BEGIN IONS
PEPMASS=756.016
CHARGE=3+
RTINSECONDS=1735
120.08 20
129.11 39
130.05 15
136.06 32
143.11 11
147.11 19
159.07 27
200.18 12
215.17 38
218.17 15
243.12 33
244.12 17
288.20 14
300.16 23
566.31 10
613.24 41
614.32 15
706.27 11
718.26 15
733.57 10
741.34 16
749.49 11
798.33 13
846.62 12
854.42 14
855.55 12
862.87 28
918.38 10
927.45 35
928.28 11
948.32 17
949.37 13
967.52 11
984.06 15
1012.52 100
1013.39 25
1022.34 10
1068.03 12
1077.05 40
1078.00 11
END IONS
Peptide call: IEGLEEEMDTMRQELDEAK [99%]
Mods: none; Molecular formula: C92H152N24O38S2; Species: Drosophila melanogaster; Observed mass: 2265.026 Da
Labelled peaks: y1-H2O = 129.11, y1 = 147.11, y2-H2O = 200.18, a2 = 215.17, y2 = 218.17, b2 = 243.12, y5++ = 288.20, b3 = 300.16, y13++ = 798.33, b14++ = 846.62, y14++ = 862.87, y15-H2O++ = 918.38, y15++ = 927.45, y16++ = 984.06, y17++ = 1012.52, y18-H2O++ = 1068.03, y18++ = 1077.05

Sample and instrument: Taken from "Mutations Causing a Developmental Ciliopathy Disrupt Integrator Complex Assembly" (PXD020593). Organisms in this study: Drosophila melanogaster and Homo sapiens. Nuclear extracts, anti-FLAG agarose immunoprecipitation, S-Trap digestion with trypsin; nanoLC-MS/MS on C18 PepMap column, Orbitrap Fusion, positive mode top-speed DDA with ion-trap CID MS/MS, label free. Enzymatic digestion was performed using trypsin. Measurements were performed with Orbitrap Fusion as the instrument. Fragments were measured at unit resolution, so match them within 0.5 m/z.